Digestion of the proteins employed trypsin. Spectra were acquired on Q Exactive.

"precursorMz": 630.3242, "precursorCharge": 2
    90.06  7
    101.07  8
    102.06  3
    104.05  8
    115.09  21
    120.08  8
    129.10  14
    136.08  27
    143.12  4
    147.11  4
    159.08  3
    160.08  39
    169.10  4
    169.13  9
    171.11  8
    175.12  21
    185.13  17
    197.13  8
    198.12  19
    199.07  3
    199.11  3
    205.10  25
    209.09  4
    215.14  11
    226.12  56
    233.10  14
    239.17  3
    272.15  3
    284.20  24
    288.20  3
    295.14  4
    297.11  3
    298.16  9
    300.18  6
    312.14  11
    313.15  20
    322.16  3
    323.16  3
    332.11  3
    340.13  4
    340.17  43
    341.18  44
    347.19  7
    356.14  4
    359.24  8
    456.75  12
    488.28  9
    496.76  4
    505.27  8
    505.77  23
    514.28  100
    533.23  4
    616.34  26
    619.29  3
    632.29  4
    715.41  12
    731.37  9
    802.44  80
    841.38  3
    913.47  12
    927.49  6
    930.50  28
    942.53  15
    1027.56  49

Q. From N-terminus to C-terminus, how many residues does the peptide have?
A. Residues: 11.

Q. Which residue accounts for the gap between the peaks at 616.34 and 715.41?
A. The distance between the peaks is 99.07, which fits the residue mass of valine (V), 99.07.

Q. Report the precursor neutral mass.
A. M = (m/z − 1.00728) × 2 = 1258.634 Da.

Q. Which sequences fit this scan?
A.
1) MTPQSVQEALR, almost certain

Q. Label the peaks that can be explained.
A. {"imm. Q": 101.07, "imm. E": 102.06, "imm. M": 104.05, "int(TP-CO)": 171.11, "y1": 175.12, "int(AL)": 185.13, "int(PQ-CO)": 198.12, "int(TP)": 199.11, "a2": 205.10, "int(PQ)": 226.12, "b2": 233.10, "y2": 288.20, "int(PQS-H2O)": 295.14, "b3-H2O": 312.14, "int(PQS)": 313.15, "y3": 359.24, "y8-H2O++": 456.75, "y4": 488.28, "y9-H2O++": 505.27, "y9-NH3++": 505.77, "y9++": 514.28, "y5": 616.34, "y6": 715.41, "y7": 802.44, "y8-NH3": 913.47, "y8": 930.50, "y9": 1027.56}

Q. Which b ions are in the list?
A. b2.

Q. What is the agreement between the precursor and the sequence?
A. -0.1 ppm, based on a calculated m/z of 630.3243.

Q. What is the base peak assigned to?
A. The peak at m/z 514.28 is the ion y9++, which here means the last 9 residues (PQSVQEALR), charge 2+.